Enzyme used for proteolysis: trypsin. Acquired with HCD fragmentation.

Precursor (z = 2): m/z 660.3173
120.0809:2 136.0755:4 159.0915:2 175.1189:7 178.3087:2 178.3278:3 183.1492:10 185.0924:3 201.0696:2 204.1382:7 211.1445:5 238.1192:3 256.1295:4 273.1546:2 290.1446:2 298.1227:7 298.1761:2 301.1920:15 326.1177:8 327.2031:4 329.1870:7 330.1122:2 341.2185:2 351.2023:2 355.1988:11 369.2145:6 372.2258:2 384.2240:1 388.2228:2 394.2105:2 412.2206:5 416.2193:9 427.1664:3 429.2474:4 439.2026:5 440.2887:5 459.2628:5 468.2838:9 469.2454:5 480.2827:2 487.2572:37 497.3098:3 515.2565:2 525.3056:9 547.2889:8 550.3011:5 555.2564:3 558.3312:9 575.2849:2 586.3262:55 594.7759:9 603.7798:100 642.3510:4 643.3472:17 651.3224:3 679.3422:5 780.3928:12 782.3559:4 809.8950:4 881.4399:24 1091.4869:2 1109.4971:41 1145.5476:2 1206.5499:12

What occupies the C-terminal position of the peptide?
R, that is, arginine.

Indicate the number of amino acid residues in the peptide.
Residues: 10.

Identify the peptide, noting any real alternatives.
LPC(nem)TTEFIDR
ID confidence: almost certain, 99%

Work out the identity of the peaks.
| m/z | ion |
|---|---|
| 120.0809 | immonium F |
| 175.1189 | y1 |
| 183.1492 | a2 |
| 211.1445 | b2 |
| 290.1446 | y2 |
| 298.1227 | internal-PC(nem)-CO |
| 326.1177 | internal-PC(nem) |
| 330.1122 | internal-C(nem)T |
| 427.1664 | internal-PC(nem)T |
| 439.2026 | b3 |
| 550.3011 | y4 |
| 555.2564 | y8++ |
| 594.7759 | y9-H2O++ |
| 603.7798 | y9++ |
| 651.3224 | prec-H2O++ |
| 679.3422 | y5 |
| 780.3928 | y6 |
| 881.4399 | y7 |
| 1091.4869 | y8-H2O |
| 1109.4971 | y8 |
| 1206.5499 | y9 |

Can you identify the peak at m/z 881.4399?
The identity of the m/z 881.4399 peak is y7: the last 7 residues (TTEFIDR), charge 1+.

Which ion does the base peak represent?
The peak at m/z 603.7798 is assigned to y9++, which represents the last 9 residues (PCTTEFIDR), charge 2+.

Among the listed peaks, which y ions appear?
y1, y2, y4, y5, y6, y7, y8 and y9.

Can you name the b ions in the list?
b2 and b3.